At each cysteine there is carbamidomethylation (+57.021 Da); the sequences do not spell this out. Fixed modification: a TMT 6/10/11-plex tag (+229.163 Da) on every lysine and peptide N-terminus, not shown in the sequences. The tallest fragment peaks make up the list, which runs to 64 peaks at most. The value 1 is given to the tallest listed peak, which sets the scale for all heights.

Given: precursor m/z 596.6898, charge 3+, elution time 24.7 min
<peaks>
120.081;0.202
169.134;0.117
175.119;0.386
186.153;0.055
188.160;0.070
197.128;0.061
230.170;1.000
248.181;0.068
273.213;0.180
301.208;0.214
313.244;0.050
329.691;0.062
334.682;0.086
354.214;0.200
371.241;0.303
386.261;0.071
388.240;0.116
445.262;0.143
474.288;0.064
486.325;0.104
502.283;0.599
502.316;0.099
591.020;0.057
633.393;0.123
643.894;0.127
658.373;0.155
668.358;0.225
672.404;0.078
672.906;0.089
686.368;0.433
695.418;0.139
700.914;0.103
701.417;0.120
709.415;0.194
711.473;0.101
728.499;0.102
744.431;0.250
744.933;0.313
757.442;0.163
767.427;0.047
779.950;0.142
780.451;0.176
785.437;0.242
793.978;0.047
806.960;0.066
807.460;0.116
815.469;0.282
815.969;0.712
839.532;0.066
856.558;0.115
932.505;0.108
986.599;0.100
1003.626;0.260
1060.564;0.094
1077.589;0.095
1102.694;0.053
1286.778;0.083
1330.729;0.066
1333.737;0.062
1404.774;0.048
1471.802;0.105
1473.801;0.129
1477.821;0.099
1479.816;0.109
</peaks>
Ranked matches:
1) ASGGPSVFQKPVR (secure, 99%)
PTMs: only the fixed ones
Monoisotopic mass: 1787.0459 Da
Intensity explained: 73%
Bonds covered: 10 of 12
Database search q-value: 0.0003
Protein: Serine/threonine-protein kinase BRSK1 (Brsk1, B2DD29)
Stretches of unproven order: P5-S6, P11-V12
Fragment ions:
ion	m/z
y1 +R	175.119
y3 +PV	371.241
y4 +K	728.499
y5 +Q	856.558
y6 +F	1003.626
y6^2	502.316
y7 +V	1102.694
y9 +PS	1286.778
y9^2	643.894
y10^2 +G	672.404
y11^2 +G	700.914
y12^2 +S	744.431
b1 +A	301.208
b2 +S	388.240
b3 +G	445.262
b4 +G	502.283
b6 +PS	686.368
b7 +V	785.437
b8 +F	932.505
b9 +Q	1060.564
b10^2 +K	709.415
y3-NH3	354.214
y4-NH3	711.473
y5-NH3	839.532
y6-NH3	986.599
b6-H2O	668.358
b7-H2O	767.427
a1	273.213
a4	474.288
a6	658.373
a7	757.442
parent-NH3^3	591.020
internal PV-CO	169.134
internal PV	197.128
internal QK	486.325
internal FQK	633.393
F immonium	120.081
intact tag	230.170
y10^2 isotope	672.906
y11^2 isotope	701.417
y12^2 isotope	744.933

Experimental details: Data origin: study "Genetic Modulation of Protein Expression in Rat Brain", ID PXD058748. Sample from Rattus norvegicus. Conditions of this sample: material: whole brain. Proteolytic enzyme: trypsin. Peptides were fragmented with HCD and the spectra were recorded on Orbitrap Fusion.